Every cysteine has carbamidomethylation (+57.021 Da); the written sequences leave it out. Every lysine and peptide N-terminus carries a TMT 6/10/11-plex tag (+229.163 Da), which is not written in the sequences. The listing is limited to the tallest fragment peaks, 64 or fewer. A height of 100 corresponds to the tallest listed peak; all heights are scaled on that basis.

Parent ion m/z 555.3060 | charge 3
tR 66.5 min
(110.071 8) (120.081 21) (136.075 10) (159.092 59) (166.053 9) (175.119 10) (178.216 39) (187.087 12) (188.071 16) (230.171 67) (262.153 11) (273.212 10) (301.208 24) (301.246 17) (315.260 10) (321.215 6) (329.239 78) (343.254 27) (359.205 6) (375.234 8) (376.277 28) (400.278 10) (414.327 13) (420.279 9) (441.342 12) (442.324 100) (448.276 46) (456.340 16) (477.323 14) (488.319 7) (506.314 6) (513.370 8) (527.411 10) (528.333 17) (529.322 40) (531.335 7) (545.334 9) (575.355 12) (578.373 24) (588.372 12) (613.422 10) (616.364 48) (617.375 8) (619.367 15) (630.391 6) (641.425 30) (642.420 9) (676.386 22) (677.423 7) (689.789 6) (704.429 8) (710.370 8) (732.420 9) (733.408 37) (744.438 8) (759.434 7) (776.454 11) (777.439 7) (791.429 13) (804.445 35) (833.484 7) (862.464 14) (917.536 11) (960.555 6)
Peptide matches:
  AFPAWADTSILSR: confident, 99%
Mods: only the fixed ones
Chemical formula: C74[13C]4H119N18[15N]O21
Monoisotopic mass: 1662.8932 Da
Intensity explained: 32%
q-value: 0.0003
Species: Mus musculus
Interpreted peaks: 230.171 [tag ion] | 159.092 [imm(W)] | 616.364 [b4] | 448.276 [b2] | 301.208 [b1] | 120.081 [imm(F)] | 862.464 [y8] | 791.429 [y7] | 575.355 [y5] | 588.372 [a4] | 262.153 [y2] | 175.119 [y1] | 273.212 [a1] | 420.279 [a2] | 545.334 [b3] | 375.234 [y3] | 488.319 [y4]

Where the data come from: Sample from Mus musculus. Conditions of this sample: run type: fraction series; material: soleus muscle. Digestion: trypsin. For these measurements the instrument was LTQ Orbitrap Elite and fragmentation was done by HCD.